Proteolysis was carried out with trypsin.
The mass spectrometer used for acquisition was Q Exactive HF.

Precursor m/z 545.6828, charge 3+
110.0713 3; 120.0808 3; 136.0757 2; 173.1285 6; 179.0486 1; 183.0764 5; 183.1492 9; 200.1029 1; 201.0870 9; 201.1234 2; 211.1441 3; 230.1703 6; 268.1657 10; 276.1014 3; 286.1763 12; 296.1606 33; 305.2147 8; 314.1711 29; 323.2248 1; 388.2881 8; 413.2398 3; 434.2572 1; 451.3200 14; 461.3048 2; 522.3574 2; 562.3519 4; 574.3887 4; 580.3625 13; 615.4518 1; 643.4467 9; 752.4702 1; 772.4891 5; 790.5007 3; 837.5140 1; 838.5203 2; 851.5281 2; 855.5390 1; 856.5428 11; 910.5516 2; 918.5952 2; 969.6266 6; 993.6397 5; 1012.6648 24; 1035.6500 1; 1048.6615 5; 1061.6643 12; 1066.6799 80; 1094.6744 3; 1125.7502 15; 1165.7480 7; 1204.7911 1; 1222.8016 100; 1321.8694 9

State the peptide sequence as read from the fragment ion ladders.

The precursor ion (m/z 545.6828, charge 3+) has a neutral mass of 1634.027 Da.

The y series goes from the C-terminus, and its starting value is water plus a proton (19.018):
y1 451.3200: +432.3022 = K(+304.21)
y2 580.3625: +129.0425 = E
y3 1012.6648: +432.3023 = K(+304.21)
y4 1125.7502: +113.0854 = L/I
y5 1222.8016: +97.0514 = P
y6 1321.8694: +99.0678 = V
From the last y ion to the intact peptide (MH+): 313.16 = a gap that this step does not resolve

b ladder, read from the N-terminal end, beginning with a proton (1.007):
b2 201.0870: +200.0797 = maybe A + E; order not shown
b3 314.1711: +113.0841 = L/I
b4 413.2398: +99.0687 = V

Result: <gap 200.0797>LVPLK(+304.21)EK(+304.21), incomplete where a mass is shown. L stands for leucine or isoleucine, which have the same mass.

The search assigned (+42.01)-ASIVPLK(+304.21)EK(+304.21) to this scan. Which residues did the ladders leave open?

- (+42.01)-AS: calculated 200.080, observed 200.0797
Total: 1634.026 Da calculated, 1634.027 Da from the precursor.

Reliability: confident
Marked peaks:
ion	m/z
y1+	451.3200
y2+	580.3625
y3+	1012.6648
y4+	1125.7502
y5+	1222.8016
y6+	1321.8694
b2+	201.0870
b3+	314.1711
b4+	413.2398
y2-H2O+	562.3519
y5-H2O+	1204.7911
b2-H2O+	183.0764
b3-H2O+	296.1606
a3+	286.1763
int SI-CO	173.1285
int PL-CO	183.1492
int SI	201.1234
int PL	211.1441
int PLK(+304.21)	643.4467
int PLK(+304.21)E	772.4891
cleaved tag	305.2147